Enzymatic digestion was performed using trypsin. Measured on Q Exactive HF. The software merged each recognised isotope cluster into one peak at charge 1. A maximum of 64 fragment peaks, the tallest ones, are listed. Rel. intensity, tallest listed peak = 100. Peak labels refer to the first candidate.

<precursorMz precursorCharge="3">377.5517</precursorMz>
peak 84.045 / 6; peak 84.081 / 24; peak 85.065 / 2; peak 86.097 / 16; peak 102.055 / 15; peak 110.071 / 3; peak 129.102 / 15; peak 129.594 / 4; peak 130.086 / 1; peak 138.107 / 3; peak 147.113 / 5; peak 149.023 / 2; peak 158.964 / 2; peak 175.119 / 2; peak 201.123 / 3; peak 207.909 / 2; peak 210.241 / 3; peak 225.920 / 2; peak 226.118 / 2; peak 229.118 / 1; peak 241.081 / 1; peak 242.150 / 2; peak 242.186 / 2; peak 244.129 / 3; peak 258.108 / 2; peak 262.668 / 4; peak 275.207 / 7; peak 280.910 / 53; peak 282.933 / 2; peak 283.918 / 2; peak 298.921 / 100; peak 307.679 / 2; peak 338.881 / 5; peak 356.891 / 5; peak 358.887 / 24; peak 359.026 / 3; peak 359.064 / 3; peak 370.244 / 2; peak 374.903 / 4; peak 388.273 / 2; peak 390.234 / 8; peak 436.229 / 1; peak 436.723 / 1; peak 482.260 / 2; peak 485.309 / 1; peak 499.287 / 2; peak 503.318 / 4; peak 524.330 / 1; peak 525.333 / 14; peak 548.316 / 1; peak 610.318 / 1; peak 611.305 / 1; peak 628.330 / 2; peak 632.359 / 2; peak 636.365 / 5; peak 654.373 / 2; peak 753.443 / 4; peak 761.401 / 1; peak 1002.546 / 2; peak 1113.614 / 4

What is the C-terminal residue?
Lysine, symbol K.

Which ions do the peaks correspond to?
y1 147.11 | y2 275.21 | y2++ 138.11 | y3 390.23 | y4 503.32 | y5 632.36 | y6 761.40 | y8 1002.55 | b2 242.19 | b3 370.24 | b4 499.29 | b5 628.33 | y1-H2O 129.10 | y1-NH3 130.09 | y2-NH3++ 129.59 | y4-H2O 485.31 | y5-H2O++ 307.68 | y7-H2O++ 436.23 | y7-NH3++ 436.72 | b4-NH3 482.26 | b5-H2O 610.32 | b5-NH3 611.31 | Imm-E-H2O 84.05 | Imm-K-NH3 84.08 | Imm-L/I 86.10 | Imm-E 102.06

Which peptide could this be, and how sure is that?
KLQEEIDKK [99%]

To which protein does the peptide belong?
Uncharacterized protein (NVIE_027010, A0A060HNE0), residues 111 to 119.

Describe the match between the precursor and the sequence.
The calculated m/z equals 377.5520; accordingly, the error equals -0.9 ppm.

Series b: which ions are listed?
b2, b3, b4 and b5.

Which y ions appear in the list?
y1, y2, y3, y4, y5, y6 and y8.